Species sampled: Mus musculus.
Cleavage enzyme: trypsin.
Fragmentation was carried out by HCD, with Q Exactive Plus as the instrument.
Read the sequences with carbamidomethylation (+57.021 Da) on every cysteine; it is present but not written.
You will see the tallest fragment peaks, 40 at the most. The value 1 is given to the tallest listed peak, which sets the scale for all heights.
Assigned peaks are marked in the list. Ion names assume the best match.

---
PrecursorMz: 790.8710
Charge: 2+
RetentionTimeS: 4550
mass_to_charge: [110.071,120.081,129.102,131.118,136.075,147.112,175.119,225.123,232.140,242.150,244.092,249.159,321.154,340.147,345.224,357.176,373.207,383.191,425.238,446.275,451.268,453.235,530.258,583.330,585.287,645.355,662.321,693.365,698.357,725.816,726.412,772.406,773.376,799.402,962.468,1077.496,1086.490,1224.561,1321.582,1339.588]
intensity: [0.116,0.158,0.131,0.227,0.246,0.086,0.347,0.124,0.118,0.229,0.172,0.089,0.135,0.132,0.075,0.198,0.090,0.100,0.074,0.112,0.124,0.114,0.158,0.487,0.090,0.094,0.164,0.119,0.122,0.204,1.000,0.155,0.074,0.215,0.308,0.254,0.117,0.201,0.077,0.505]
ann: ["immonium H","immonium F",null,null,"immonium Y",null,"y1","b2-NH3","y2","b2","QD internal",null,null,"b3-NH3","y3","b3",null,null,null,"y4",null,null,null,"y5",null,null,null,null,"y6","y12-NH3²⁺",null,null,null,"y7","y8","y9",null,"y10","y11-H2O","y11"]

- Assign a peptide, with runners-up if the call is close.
  IQDFN(+0.98)YTDHTLGR
Confidence: 99%

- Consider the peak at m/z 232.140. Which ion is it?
  m/z 232.140 is y2: the last 2 residues (GR), charge 1+.